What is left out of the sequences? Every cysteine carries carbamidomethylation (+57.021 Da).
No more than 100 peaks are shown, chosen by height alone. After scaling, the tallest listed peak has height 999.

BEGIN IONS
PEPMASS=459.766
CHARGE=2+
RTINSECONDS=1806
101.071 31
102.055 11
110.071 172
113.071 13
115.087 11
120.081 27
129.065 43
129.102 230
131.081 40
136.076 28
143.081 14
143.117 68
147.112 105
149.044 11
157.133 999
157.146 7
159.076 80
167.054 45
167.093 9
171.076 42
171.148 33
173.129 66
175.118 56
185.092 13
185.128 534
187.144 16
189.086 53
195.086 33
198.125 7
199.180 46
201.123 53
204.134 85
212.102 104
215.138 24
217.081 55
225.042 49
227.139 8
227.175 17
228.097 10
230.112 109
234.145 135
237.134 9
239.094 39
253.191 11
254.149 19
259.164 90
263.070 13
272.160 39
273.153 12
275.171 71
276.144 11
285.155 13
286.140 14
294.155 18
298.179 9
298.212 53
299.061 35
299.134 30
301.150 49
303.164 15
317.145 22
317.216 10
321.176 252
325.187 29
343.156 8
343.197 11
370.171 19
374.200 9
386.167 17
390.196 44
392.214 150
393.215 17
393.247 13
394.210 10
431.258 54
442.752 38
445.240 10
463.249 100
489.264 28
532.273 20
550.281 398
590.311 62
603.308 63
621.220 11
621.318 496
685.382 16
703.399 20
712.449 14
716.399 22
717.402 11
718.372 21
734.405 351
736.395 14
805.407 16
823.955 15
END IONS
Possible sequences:
1. ALLASAASSK 0.99
Chemical formula: C39H71N11O14
Calculated monoisotopic mass: 917.5182 Da
Observed mass: 917.517 Da
Order not fixed by the main ion series: A1-L2
Assignments: 147.112 = y1; 234.145 = y2; 321.176 = y3; 392.214 = y4; 463.249 = y5; 550.281 = y6; 621.318 = y7; 734.405 = y8; 185.128 = b2; 298.212 = b3; 685.382 = b8; 129.102 = y1-H2O; 303.164 = y3-H2O; 374.200 = y4-H2O; 445.240 = y5-H2O; 532.273 = y6-H2O; 603.308 = y7-H2O; 716.399 = y8-H2O; 157.133 = a2; 115.087 = internal AA-CO; 131.081 = internal AS-CO; 143.081 = internal AA; 159.076 = internal AS; 199.180 = internal LL-CO; 212.102 = internal ASA-H2O; 227.175 = internal LL; 230.112 = internal ASA; 254.149 = internal LAS-H2O; 272.160 = internal LAS; 301.150 = internal ASAA; 317.145 = internal SAAS; 343.197 = internal LASA; 393.215 = y4 M+1; 717.402 = y8-H2O M+1
Probable co-eluting peptide: TDITVDAGK/2 at m/z 460.24, with 204.134 = y2; 217.081 = b2; 275.171 = y3; 390.196 = y4; 489.264 = y5; 590.311 = y6; 703.399 = y7

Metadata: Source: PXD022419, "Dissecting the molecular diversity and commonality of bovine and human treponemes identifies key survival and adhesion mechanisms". Sample conditions: material: cell pellet. Proteolytic enzyme: trypsin. Which instrument? Q Exactive.